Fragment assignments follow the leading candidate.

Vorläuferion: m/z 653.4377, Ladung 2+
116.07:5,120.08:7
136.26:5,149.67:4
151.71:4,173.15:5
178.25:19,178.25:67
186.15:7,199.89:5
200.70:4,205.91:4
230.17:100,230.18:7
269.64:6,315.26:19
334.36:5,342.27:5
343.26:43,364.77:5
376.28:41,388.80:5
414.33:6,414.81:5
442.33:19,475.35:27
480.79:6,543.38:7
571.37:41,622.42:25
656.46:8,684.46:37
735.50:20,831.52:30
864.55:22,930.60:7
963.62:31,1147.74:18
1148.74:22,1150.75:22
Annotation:
120.08  imm(F)
230.17  intact tag
315.26  a1
343.26  b1
376.28  y1
414.33  a2
442.33  b2
475.35  y2
543.38  a3
571.37  b3
622.42  y3
656.46  a4
684.46  b4
735.50  y4
831.52  b5
864.55  y5
930.60  b6
963.62  y6
Top candidate: (tmt)-IVELFVK(tmt) (confidence 0.99)
Modifications: a TMT 6/10/11-plex tag on the N-terminus and a TMT 6/10/11-plex tag on K7
Theoretical neutral mass: 1304.8474 Da
Mass error: +10.3 ppm
Cleavages seen: 6 of 6
Organism: Desulfitobacterium hafniense
Measured neutral mass: 1304.861 Da

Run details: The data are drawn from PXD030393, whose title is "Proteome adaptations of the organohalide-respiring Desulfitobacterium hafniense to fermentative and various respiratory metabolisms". The analysed material came from Desulfitobacterium hafniense DCB-2. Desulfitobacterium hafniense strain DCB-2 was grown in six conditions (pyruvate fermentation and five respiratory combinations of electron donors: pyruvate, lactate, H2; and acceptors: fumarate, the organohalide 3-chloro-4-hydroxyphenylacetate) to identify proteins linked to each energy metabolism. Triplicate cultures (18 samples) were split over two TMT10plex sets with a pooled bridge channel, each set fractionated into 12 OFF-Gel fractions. Recorded for this sample: strain: DCB-2; material: cells; extract: OFF-Gel peptide fraction; fraction: 06. Digested with trypsin. Instrument: Orbitrap Fusion Lumos; fragmentation: HCD.